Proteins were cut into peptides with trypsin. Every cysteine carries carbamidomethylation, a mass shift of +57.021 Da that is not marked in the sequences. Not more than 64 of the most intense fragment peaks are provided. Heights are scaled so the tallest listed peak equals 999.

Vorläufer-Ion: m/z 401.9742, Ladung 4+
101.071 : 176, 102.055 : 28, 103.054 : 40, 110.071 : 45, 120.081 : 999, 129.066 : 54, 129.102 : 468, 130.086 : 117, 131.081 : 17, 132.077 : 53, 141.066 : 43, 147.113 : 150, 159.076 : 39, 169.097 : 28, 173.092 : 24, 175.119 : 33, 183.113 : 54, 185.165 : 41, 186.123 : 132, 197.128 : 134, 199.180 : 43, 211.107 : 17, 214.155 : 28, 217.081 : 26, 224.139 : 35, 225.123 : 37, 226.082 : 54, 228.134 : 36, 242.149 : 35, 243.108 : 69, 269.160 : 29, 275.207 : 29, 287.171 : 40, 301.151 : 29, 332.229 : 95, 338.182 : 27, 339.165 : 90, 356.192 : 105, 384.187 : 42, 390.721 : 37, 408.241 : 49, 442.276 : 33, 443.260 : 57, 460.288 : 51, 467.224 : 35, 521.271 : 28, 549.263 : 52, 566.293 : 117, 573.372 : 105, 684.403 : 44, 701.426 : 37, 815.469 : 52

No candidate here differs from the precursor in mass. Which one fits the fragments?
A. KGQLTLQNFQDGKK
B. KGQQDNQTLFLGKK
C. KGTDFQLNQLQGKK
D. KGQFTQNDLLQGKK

Candidate C.

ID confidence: very strong
Labelled peaks:
147.113  y1
275.207  y2
332.229  y3
460.288  y4
573.372  y5
701.426  y6
815.469  y7
408.241  y7²⁺
186.123  b2
287.171  b3
549.263  b5
339.165  b6²⁺
129.102  y1-H2O
130.086  y1-NH3
442.276  y4-H2O
443.260  y4-NH3
684.403  y6-NH3
169.097  b2-NH3
269.160  b3-H2O
384.187  b4-H2O
521.271  a5
131.081  int(GT-CO)
141.066  int(GT-H2O)
159.076  int(GT)
214.155  int(QL-CO)
217.081  int(TD)
228.134  int(LN)
242.149  int(QL)
243.108  int(NQ)
356.192  int(QLN)
101.071  imm(Q)
120.081  imm(F)